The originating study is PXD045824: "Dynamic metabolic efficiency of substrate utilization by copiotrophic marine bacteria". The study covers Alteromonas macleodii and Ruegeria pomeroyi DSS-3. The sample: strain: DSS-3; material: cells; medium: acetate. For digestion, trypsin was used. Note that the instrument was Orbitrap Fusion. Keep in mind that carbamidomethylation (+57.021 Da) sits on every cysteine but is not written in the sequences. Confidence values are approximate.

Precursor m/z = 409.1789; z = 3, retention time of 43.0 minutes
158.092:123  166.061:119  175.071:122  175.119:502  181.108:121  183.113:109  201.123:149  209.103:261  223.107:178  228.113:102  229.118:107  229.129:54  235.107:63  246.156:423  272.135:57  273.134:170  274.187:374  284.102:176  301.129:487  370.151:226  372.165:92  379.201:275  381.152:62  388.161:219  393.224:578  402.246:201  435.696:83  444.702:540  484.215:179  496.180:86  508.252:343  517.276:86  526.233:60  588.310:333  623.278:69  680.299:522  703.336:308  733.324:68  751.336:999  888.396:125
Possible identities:
1. SSYHAGDDFAR	high
Calculated mass: 1224.5160 Da; Matched intensity: 68%; Bonds covered: 9 of 10; From protein: Lipoyl synthase (lipA, Q5LRM3); Position in protein: 294-304; Organism: Ruegeria pomeroyi; Measured neutral mass: 1224.515 Da; Order not shown by the fragments: none
Identified fragments: {"y1 +R": 175.119, "y2 +A": 246.156, "y3 +F": 393.224, "y4 +D": 508.252, "y5 +D": 623.278, "y6 +G": 680.299, "y7 +A": 751.336, "y8 +H": 888.396, "y8++": 444.702, "y9++ +Y": 526.233, "b2 +SS": 175.071, "y1-NH3": 158.092, "y2-NH3": 229.129, "y7-H2O": 733.324, "y8-H2O++": 435.696, "HA-CO internal": 181.108, "HA internal": 209.103, "YH-CO internal": 273.134, "YH internal": 301.129, "SYH-H2O internal": 370.151, "YHA internal": 372.165, "HAGD internal": 381.152, "SYH internal": 388.161}